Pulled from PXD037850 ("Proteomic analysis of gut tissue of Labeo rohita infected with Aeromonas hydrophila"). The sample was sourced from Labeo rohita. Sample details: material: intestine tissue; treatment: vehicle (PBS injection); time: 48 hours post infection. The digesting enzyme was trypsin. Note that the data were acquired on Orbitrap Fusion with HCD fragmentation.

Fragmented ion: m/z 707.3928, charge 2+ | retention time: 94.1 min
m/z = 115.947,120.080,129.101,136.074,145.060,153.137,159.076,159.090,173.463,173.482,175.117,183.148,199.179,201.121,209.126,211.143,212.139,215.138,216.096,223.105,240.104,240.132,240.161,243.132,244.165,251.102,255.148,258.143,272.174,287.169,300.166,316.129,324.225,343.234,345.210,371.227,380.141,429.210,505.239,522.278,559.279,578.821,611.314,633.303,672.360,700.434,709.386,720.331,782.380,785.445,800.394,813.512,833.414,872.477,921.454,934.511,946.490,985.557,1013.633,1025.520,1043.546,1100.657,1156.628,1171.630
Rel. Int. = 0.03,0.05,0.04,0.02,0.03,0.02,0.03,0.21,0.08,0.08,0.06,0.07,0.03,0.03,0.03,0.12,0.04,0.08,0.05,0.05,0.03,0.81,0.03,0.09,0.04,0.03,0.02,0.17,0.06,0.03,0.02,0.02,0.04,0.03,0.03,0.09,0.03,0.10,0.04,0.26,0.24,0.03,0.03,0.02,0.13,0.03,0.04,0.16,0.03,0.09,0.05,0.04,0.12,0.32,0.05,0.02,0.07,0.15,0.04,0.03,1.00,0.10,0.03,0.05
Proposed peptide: LEWLSLLPSAER (0.99)
Elemental formula: C65H104N16O19; Precursor mass error: +3.3 ppm; Cleavages seen: 7 of 11; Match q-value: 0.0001
Explained peaks: 159.090 W immonium | 175.117 y1 | 215.138 a2 | 243.132 b2 | 324.225 LLP internal | 429.210 b3 | 559.279 y5 | 611.314 b5-H2O | 672.360 y6 | 785.445 y7 | 872.477 y8 | 985.557 y9 | 1171.630 y10